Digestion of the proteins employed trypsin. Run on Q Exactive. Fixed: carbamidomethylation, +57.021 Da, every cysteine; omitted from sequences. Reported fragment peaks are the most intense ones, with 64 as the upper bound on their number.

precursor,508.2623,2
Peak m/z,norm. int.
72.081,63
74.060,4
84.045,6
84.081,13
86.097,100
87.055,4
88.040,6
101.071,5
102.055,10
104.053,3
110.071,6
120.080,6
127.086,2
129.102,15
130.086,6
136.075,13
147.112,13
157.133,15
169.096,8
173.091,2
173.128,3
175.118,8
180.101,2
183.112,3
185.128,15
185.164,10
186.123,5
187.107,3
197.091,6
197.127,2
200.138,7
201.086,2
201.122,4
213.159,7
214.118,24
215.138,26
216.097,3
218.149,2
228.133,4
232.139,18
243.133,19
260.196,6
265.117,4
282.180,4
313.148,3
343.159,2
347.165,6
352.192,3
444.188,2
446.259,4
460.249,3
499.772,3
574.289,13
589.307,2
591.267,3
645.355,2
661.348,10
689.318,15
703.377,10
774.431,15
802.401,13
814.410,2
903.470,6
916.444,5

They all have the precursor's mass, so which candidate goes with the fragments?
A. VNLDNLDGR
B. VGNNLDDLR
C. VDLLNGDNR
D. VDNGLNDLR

It is A, VNLDNLDGR.

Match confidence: very high
Identified fragments: y1 = 175.118; y2 = 232.139; y3 = 347.165; y4 = 460.249; y5 = 574.289; y6 = 689.318; y7 = 802.401; y8 = 916.444; b2 = 214.118; b2-NH3 = 197.091; a2 = 186.123; int. NL-CO = 200.138; int. NL = 228.133; int. NLD = 343.159; imm(V) = 72.081; imm(L/I) = 86.097; imm(N) = 87.055; imm(D) = 88.040
Another precursor seems to contribute: LELSQGELK/2 at m/z 508.79, with y1 = 147.112; b2 = 243.133; y2 = 260.196; y4 = 446.259; y6 = 661.348; y7 = 774.431; y8 = 903.470